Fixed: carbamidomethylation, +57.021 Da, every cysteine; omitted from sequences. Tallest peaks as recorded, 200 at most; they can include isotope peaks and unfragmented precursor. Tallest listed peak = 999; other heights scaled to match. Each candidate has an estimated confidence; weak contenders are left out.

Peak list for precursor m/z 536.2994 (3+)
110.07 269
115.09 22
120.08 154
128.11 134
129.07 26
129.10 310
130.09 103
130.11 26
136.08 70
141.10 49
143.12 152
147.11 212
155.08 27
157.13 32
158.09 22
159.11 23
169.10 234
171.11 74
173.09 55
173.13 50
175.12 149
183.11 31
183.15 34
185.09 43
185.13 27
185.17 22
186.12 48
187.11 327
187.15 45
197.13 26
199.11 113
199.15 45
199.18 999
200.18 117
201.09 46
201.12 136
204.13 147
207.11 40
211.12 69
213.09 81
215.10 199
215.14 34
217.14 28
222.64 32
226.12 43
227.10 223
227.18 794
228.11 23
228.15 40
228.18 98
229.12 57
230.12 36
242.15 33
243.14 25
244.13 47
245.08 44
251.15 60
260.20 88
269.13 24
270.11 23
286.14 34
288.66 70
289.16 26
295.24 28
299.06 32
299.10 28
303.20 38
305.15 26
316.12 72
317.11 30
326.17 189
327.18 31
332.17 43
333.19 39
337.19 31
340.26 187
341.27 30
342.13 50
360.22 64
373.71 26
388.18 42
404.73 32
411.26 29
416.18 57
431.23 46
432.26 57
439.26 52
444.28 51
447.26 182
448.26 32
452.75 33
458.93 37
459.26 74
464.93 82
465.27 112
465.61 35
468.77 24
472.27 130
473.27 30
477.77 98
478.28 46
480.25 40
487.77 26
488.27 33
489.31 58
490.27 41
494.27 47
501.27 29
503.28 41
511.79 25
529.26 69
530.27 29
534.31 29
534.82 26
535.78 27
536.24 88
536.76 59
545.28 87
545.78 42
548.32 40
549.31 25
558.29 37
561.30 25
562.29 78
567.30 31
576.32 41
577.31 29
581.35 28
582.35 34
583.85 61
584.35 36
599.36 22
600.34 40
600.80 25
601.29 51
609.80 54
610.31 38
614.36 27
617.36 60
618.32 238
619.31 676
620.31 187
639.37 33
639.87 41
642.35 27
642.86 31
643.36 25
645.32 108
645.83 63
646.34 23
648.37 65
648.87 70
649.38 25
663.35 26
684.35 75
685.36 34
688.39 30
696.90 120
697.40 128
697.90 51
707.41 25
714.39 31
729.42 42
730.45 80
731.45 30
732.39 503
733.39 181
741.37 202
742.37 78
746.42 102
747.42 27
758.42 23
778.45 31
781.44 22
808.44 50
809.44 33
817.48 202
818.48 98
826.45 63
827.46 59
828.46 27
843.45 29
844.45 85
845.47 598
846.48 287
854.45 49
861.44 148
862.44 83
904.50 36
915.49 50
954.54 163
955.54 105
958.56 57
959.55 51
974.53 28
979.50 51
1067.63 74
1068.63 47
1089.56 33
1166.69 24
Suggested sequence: VDPEVLHSLQTQLK (0.99)
PTMs: none
Elemental formula: C71H119N19O23
Monoisotopic mass: 1605.8726 Da
Mass error: +2.3 ppm
Backbone bonds with an ion: 11 of 13
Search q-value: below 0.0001
Species: Homo sapiens
Order not shown by the fragments: V1-D2, T11-Q12
Annotation: y1+ at 147.11; y2+ at 260.20; y4+ at 489.31; y5+ at 617.36; y6+ at 730.45; y7+ at 817.48; y8+ at 954.54; y8++ at 477.77; y9+ at 1067.63; y9++ at 534.31; y10+ at 1166.69; y10++ at 583.85; y11++ at 648.37; y12++ at 696.90; y12+++ at 464.93; b2+ at 215.10; y1-H2O+ at 129.10; y1-NH3+ at 130.09; y5-H2O+ at 599.36; y5-NH3+ at 600.34; y8-H2O++ at 468.77; y11-H2O++ at 639.37; y12-NH3++ at 688.39; a2+ at 187.11; imm. H at 110.07; y1-H2O+ iso1 at 130.11; y12+++ iso1 at 465.27; y12+++ iso2 at 465.61; y8++ iso1 at 478.28; y9++ iso1 at 534.82; y10++ iso1 at 584.35; y11-H2O++ iso1 at 639.87; y11++ iso1 at 648.87; y11++ iso2 at 649.38; y12++ iso1 at 697.40; y12++ iso2 at 697.90; y6+ iso1 at 731.45; y7+ iso1 at 818.48; y8+ iso1 at 955.54; y9+ iso1 at 1068.63

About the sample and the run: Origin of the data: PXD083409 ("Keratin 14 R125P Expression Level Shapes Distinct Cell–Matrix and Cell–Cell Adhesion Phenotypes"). Species: Homo sapiens. The sample: material: integrin adhesion complexes from keratinocytes; time: 72 h culture; extract: DTBP-crosslinked integrin adhesion complex isolation, in-gel trypsin digestion. The peptides result from digestion with trypsin. The experiment used Q Exactive HF as its mass spectrometer.